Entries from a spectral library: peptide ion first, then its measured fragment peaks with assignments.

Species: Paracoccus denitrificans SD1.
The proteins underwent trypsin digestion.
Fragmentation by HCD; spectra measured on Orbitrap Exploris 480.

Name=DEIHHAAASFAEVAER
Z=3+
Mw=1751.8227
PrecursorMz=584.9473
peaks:
129.1024(319),
175.1189(284) "y1",
183.1120(100),
185.1652(101),
199.1077(202),
200.1391(120),
201.0870(164) "internal AE",
207.1129(158),
217.0811(135) "a2",
227.1025(537),
228.1341(290),
245.0765(174) "b2",
326.1707(258),
352.1608(214) "b6^2",
373.6818(114),
375.1985(443) "y3",
386.6760(106),
387.6793(375) "b7^2",
423.1979(317) "b8^2",
436.2130(189),
445.2539(120),
454.2297(283),
457.7090(510) "b9-H2O^2",
462.7380(96),
466.7140(295) "b9^2",
474.2668(632) "y4",
495.2181(108) "b4",
500.2445(97),
517.2483(124) "y10-NH3^2",
526.2518(117),
528.2414(130),
531.2431(165) "b10-H2O^2",
546.2514(321),
549.7792(90),
553.3000(165),
575.7680(89) "b11^2",
576.2794(95),
599.2756(82),
603.3096(866) "y5",
617.2885(164),
624.3361(120),
632.2783(213) "b5",
644.3477(90),
674.3463(999) "y6",
703.3142(247) "b6",
772.3461(828),
773.3883(100),
774.3508(257) "b7",
821.4172(267) "y7",
843.3847(161),
845.3925(170) "b8",
853.4006(100),
871.4146(414),
908.4456(235) "y8",
914.4117(429) "b9-H2O",
924.4562(105),
932.4238(166) "b9",
942.4476(173),
979.4815(137) "y9",
981.4583(97),
999.4733(806),
1056.4476(141),
1061.4751(84) "b10-H2O",
1070.5061(106)
END
Match probability: 99%

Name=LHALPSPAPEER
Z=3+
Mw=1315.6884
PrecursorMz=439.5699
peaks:
102.0555(36) "immonium E",
104.0533(45),
110.0716(92) "immonium H",
116.0707(36),
120.0810(149),
129.1022(119),
136.0756(187),
141.1021(96),
143.1179(393),
147.1129(62),
157.1331(62),
169.0973(90),
169.1333(154),
171.0765(153),
171.1126(140),
173.1285(68),
175.1190(209) "y1",
185.1281(52),
186.1237(46),
199.1074(75),
201.1234(41),
215.1379(64),
217.1369(187),
218.1525(87),
219.0800(155),
245.1317(69),
249.1588(101),
251.1500(130) "b2",
265.6321(283) "y4^2",
274.1867(39),
287.1790(45),
288.2039(47),
304.1605(165) "y2",
306.1847(50),
311.1768(48),
322.1880(235) "b3",
333.1880(79),
335.7037(41),
345.7051(58),
349.6751(66) "y6^2",
354.7110(999),
407.2746(35) "a4",
411.2454(87),
430.2296(77),
433.2047(81) "y3",
435.2721(296) "b4",
448.2138(97),
510.3160(136),
513.2296(53) "y4-NH3",
530.2565(765) "y4",
536.2872(52),
561.2968(51),
601.3588(229),
603.3058(82),
611.3630(185),
619.3558(246) "b6",
621.3481(38),
632.3345(141),
633.3391(148),
698.3451(124) "y6",
708.4153(356),
763.3810(52),
764.3770(66),
829.4380(35)
END
Match probability: 99%

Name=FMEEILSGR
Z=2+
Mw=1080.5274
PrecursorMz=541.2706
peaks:
84.0814(11),
86.0970(161) "immonium L/I",
89.2642(14),
89.2702(49),
97.3653(26),
102.0554(31) "immonium E",
104.0533(89) "immonium M",
110.0715(23),
112.0874(10) "immonium R-NH3",
120.0810(576) "immonium F",
147.1125(13),
158.0948(23) "y1-NH3",
159.0910(46),
175.1191(53) "y1",
203.1178(827),
231.1143(19),
232.1401(59) "y2",
233.0953(61) "internal ME-CO",
241.0816(12) "internal EE-H2O",
251.1211(949) "a2",
259.0922(76) "internal EE",
261.0904(78) "internal ME",
262.0895(20),
279.1158(274) "b2",
302.1469(25) "y3-NH3",
315.2031(11),
319.1725(222) "y3",
326.1695(12),
354.1653(32) "internal EEI-H2O",
372.1767(40) "internal EEI",
390.1320(63) "internal MEE",
408.1591(81) "b3",
415.2310(23) "y4-NH3",
432.2562(369) "y4",
432.3158(11),
442.7733(12),
467.7347(10) "y8^2",
503.2175(12) "internal MEEI",
509.2068(10) "a4",
537.2046(58) "b4",
545.3403(307) "y5",
656.3672(38) "y6-H2O",
674.3831(388) "y6",
785.4116(100) "y7-H2O",
803.4250(999) "y7",
934.4648(189) "y8"
END
Match probability: 99%

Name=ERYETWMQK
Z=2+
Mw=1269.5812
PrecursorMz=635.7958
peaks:
97.3638(182),
101.0715(214) "immonium Q",
101.1075(44) "immonium K",
102.0554(36) "a1",
104.0535(307) "immonium M",
110.0716(517),
120.0806(60),
129.1023(999) "y1-H2O",
130.0649(65),
130.0864(260) "y1-NH3",
136.0753(40) "immonium Y",
147.1129(527) "y1",
159.0912(226) "immonium W",
175.1185(166),
181.2393(36),
187.0712(45),
200.1391(282),
204.1336(147),
226.1172(182),
228.1331(181),
239.1472(36),
240.1326(55),
248.1594(118),
257.1595(197) "y2-H2O",
258.1451(354) "y2-NH3",
275.1697(184) "y2",
290.1302(50) "internal WM-CO",
299.1699(37),
318.1280(46) "internal WM",
319.1609(342),
338.2144(48),
371.1726(43),
406.2101(52) "y3",
416.1236(50),
419.1937(51),
450.1987(125),
571.2751(75) "y8^2",
575.2703(53),
578.2542(53) "b4",
618.2720(138),
626.7929(110) "prec-H2O^2",
627.2861(220) "prec-NH3^2",
679.2996(145) "b5",
693.3326(40) "y5",
738.4059(50),
738.8535(62),
755.4413(123),
765.8546(38),
774.3671(69),
775.3749(71),
821.3515(44),
832.3745(54),
837.3759(40),
863.4700(41),
865.3831(383) "b6",
900.3722(39),
912.3980(66),
968.4193(128) "y7-NH3",
996.4211(437) "b7",
1011.4653(52),
1012.4595(54),
1124.4785(289) "b8",
1125.4653(161),
1307.7507(44)
END
Match probability: 99%